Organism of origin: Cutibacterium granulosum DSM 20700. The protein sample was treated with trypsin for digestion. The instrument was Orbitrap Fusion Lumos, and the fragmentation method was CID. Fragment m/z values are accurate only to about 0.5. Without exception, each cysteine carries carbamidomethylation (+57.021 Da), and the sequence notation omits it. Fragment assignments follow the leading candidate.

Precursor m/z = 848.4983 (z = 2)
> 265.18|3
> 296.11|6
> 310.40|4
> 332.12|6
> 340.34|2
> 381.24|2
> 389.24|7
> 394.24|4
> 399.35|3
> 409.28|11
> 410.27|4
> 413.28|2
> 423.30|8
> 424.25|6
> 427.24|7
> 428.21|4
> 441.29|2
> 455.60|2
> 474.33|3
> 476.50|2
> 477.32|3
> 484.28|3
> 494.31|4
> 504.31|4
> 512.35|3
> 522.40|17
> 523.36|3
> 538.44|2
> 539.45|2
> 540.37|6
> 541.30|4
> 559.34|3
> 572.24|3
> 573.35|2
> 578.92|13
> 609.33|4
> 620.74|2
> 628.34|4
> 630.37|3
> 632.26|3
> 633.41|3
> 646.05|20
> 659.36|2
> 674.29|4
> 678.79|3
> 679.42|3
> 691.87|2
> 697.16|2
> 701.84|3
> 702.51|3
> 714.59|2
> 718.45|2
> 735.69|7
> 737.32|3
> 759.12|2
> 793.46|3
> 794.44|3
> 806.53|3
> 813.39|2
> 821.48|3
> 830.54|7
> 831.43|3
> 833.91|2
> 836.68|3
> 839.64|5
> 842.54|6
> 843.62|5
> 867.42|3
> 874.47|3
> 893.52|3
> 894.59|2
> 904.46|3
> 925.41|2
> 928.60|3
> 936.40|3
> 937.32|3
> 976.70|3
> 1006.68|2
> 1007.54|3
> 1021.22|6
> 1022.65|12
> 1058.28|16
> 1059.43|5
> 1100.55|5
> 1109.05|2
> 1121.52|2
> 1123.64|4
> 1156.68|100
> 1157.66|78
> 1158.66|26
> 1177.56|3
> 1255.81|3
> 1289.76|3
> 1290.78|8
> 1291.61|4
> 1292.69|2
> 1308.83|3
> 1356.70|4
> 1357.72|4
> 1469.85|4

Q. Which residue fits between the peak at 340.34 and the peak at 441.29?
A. Measured gap 100.95 versus residue mass 101.05: a match to threonine (T).

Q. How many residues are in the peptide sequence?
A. Peptide length = 15 residues.

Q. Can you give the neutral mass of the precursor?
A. The value is 1694.982 Da, the product of (m/z − 1.00728) and 2.

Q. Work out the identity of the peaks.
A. y3 +TLR 389.24, y4 +D 504.31, y7 +PLK 842.54, y10 +PGC 1156.68, y10++ 578.92, y12 +TV 1356.70, y13 +L 1469.85, b3 +ILL 340.34, b4 +T 441.29, b5 +V 540.37, b4-H2O 423.30, b5-H2O 522.40, b12-H2O 1289.76, b12-NH3 1290.78, a4 413.28, a5 512.35, a6 609.33, y10 isotope 1157.66, b12-NH3 isotope 1291.61, y12 isotope 1357.72

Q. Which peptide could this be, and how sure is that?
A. ILLTVPGCPLKDTLR
Confidence: secure